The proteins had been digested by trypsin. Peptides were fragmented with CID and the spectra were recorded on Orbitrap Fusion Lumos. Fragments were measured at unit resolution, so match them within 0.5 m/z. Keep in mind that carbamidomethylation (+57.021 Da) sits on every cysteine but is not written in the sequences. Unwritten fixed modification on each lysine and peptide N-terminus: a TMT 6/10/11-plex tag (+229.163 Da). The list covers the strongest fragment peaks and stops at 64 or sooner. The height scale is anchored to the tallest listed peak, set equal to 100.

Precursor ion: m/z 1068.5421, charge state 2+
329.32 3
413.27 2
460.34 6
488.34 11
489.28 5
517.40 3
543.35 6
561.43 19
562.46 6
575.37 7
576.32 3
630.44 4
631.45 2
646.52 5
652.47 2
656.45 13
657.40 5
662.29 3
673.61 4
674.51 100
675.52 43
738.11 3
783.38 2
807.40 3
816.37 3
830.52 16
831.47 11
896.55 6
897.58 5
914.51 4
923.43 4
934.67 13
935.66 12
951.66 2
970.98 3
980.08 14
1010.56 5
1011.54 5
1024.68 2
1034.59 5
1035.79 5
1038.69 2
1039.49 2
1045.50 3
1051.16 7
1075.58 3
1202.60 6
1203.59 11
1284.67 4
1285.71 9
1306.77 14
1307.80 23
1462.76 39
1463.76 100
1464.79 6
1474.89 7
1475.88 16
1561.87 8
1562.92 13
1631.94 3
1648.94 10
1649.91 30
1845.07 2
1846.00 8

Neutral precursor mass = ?
Neutral mass = 2 × (m/z − 1.00728) = 2135.070 Da.

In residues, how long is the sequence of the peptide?
The peptide has 17 residues.

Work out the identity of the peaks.
b_1 329.32
b_2 460.34
y_4 488.34
b_3-H2O 543.35
b_3 561.43
b_3 isotope 562.46
y_5 575.37
y_5 isotope 576.32
a_4 646.52
b_4-H2O 656.45
b_4-H2O isotope 657.40
y_6 662.29
b_4 674.51
b_4 isotope 675.52
y_8 830.52
b_6 934.67
a_7 1034.59
b_7-NH3 1045.50
y_11 1202.60
b_9 1306.77
y_13 1462.76
b_11 1474.89
b_12 1561.87
b_13-NH3 1631.94
b_13 1648.94
b_15 1845.07

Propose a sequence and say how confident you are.
VMTIPYQPM[Oxidation]PASSPVIC
Confidence: almost certain, 99%
Next best: none in contention

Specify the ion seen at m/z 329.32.
m/z: 329.32 | Ion: b_1 | Description: the first residue (V), charge 1+